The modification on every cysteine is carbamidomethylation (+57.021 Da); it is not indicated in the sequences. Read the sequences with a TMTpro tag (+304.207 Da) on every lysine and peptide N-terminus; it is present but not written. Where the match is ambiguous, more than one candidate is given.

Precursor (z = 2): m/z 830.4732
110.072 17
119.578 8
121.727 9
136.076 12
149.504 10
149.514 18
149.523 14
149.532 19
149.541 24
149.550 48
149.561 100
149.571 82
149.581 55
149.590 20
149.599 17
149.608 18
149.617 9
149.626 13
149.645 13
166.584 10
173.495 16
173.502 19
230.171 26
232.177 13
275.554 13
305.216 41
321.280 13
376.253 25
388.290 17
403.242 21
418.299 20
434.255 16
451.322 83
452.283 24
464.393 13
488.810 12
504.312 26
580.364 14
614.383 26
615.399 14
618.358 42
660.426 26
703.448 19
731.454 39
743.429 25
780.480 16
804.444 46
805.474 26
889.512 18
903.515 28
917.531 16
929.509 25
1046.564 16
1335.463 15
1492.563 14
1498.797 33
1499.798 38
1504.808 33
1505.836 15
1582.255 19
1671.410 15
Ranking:
- AQNLWEYK	0.99
Modifications: only the fixed ones | Monoisotopic mass: 1658.9277 Da | Precursor mass error: +2.5 ppm | Share of listed intensity explained: 22% | Cleavages seen: 7 of 7 | Organism: Mus musculus | Residues the ladder does not order: none
What each peak is: 451.322: y1, 614.383: y2, 743.429: y3, 929.509: y4, 376.253: b1, 504.312: b2, 618.358: b3, 1046.564: b6, 136.076: imm Y, 305.216: intact tag

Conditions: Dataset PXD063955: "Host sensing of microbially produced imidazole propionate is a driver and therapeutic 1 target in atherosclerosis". Material from Mus musculus was analysed. The proteins were cleaved with trypsin. Peptides were fragmented with HCD and the spectra were recorded on Orbitrap Fusion.